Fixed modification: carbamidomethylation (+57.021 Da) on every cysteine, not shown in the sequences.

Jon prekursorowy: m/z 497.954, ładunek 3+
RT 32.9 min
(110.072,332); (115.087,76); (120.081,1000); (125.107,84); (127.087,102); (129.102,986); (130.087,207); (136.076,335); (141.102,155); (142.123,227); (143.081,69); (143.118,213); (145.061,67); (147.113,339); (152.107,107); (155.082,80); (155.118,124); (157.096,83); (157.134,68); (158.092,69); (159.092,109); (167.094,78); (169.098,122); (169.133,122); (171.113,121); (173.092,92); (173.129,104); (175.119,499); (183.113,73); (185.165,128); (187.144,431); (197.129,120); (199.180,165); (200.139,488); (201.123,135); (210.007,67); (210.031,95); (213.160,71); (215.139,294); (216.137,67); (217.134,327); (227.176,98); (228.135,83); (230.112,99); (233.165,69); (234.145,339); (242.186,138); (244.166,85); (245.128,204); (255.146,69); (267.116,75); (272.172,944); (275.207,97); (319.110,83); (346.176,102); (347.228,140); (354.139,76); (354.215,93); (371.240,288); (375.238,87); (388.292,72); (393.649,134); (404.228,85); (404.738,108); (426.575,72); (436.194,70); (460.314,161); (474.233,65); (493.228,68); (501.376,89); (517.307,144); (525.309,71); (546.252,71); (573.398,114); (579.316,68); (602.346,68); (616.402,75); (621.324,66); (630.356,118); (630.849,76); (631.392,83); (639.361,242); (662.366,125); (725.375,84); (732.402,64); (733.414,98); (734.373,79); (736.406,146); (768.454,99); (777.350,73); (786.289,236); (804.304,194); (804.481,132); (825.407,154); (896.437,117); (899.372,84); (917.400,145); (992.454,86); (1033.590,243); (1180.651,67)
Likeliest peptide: LTPFTQSTDILKK
ID confidence: very high
PTMs: none
Theoretical neutral mass: 1490.8344 Da
Cleavages seen: 9 of 12
Protein match: HEAT repeat-containing protein (TGGT1_231600, A0A125YHR1)
Precursor neutral mass: 1490.840 Da
Order taken from the database: L1-T2, T5-Q6, S7-T8
Identified fragments: y1 = 147.113; y2 = 275.207; y3 = 388.292; y4 = 501.376; y5 = 616.402; y7 = 804.481; y9 = 1033.590; y10 = 1180.651; y11++ = 639.361; y11+++ = 426.575; b2 = 215.139; y1-H2O = 129.102; y1-NH3 = 130.087; y11-H2O++ = 630.356; y11-NH3++ = 630.849; b2-H2O = 197.129; a2 = 187.144; internal TPF = 346.176; internal PFTQ = 474.233; imm. F = 120.081

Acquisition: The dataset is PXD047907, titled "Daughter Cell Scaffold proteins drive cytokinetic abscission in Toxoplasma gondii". organism=Toxoplasma gondii GT1. Tachyzoite lysates immunoprecipitated with anti-HA (Protein A beads); inputs urea/trypsin digested, IPs digested with iST kit (Trypsin/LysC); nanoLC C18 90 min gradient on Q Exactive HF, DDA top20 HCD. Sample details: material: tachyzoites. The peptides result from digestion with trypsin.